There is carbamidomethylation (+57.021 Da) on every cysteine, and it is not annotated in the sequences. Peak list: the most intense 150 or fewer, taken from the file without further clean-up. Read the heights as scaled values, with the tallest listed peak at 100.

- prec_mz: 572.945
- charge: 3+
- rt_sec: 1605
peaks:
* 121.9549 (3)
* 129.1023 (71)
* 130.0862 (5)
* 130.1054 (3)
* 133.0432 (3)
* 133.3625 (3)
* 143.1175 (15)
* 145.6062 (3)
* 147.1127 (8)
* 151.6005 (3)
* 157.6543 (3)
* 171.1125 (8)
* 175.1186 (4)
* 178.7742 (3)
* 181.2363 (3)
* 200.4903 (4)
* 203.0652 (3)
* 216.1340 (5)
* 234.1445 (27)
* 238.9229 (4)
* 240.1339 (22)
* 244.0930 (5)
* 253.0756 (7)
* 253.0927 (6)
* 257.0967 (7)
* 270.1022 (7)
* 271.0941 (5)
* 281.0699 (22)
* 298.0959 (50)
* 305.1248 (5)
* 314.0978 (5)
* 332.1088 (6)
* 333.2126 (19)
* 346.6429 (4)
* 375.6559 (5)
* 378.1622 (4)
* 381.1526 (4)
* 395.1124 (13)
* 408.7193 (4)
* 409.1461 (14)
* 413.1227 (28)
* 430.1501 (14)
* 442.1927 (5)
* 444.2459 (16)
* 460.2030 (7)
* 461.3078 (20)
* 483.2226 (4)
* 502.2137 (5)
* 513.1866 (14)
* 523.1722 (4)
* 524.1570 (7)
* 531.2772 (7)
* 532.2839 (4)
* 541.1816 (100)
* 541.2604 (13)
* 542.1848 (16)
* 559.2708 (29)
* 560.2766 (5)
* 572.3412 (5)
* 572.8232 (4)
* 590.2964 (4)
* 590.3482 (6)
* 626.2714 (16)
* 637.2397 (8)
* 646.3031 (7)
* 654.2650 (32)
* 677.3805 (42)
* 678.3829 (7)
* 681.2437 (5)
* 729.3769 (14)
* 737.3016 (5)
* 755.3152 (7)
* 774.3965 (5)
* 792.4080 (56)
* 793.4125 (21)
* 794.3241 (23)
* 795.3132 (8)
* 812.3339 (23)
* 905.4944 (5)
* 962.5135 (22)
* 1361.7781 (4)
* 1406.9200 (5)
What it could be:
1. CHDQLTGLDSEKVSK	99%
Chemical formula: C70H117N21O27S; Calculated monoisotopic mass: 1715.8148 Da; Share of listed intensity explained: 75%; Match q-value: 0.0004; Protein match: Kinesin-like protein KIF1C (KIF1C, O43896); Protein positions: 229-243; Neutral mass: 1715.813 Da; Residues whose order the peaks leave open: C1-H2
Peak identities: 147.1127 = y1, 234.1445 = y2, 333.2126 = y3, 461.3078 = y4, 590.3482 = y5, 677.3805 = y6, 792.4080 = y7, 905.4944 = y8, 962.5135 = y9, 298.0959 = b2, 413.1227 = b3, 541.1816 = b4, 271.0941 = b4++, 654.2650 = b5, 755.3152 = b6, 378.1622 = b6++, 812.3339 = b7, 129.1023 = y1-H2O, 130.0862 = y1-NH3, 216.1340 = y2-H2O, 774.3965 = y7-H2O, 444.2459 = y8-H2O++, 395.1124 = b3-H2O, 523.1722 = b4-H2O, 524.1570 = b4-NH3, 637.2397 = b5-NH3, 737.3016 = b6-H2O, 794.3241 = b7-H2O, 795.3132 = b7-NH3, 133.0432 = a1, 270.1022 = a2, 513.1866 = a4, 626.2714 = a5, 143.1175 = internal-GL-CO, 171.1125 = internal-GL, 203.0652 = internal-DS, 244.0930 = internal-DQ, 253.0927 = internal-HD, 314.0978 = internal-DSE-H2O, 332.1088 = internal-DSE, 381.1526 = internal-HDQ, 460.2030 = internal-DSEK, 130.1054 = y1-H2O isotope, 542.1848 = b4 isotope, 678.3829 = y6 isotope, 793.4125 = y7 isotope

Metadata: Proteolytic enzyme: trypsin. Instrument = Orbitrap Fusion.